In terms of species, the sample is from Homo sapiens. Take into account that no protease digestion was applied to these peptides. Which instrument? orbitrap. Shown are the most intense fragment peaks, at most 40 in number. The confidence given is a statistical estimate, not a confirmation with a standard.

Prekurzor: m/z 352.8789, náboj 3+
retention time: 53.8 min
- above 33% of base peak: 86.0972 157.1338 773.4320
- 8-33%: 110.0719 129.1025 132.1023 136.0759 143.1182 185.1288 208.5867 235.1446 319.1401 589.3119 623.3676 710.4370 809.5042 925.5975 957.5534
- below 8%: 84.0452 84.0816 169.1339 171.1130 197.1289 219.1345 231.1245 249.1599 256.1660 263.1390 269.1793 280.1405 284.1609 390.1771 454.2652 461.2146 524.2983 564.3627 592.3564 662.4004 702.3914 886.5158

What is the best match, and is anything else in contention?
VAIALKAAHY [99%]

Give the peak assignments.
84.0816 [K-NH3 immonium], 86.0972 [L/I immonium], 110.0719 [H immonium], 136.0759 [Y immonium], 143.1182 [a(2)], 157.1338 [AI-CO internal], 171.1130 [b(2)], 185.1288 [AI internal], 256.1660 [AIA internal], 280.1405 [AAH internal], 319.1401 [y(2)], 390.1771 [y(3)], 461.2146 [y(4)], 589.3119 [y(5)], 702.3914 [y(6)], 773.4320 [y(7)], 886.5158 [y(8)], 957.5534 [y(9)]

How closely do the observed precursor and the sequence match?
m/z calculated: 352.8782. Resulting error: +2.0 ppm.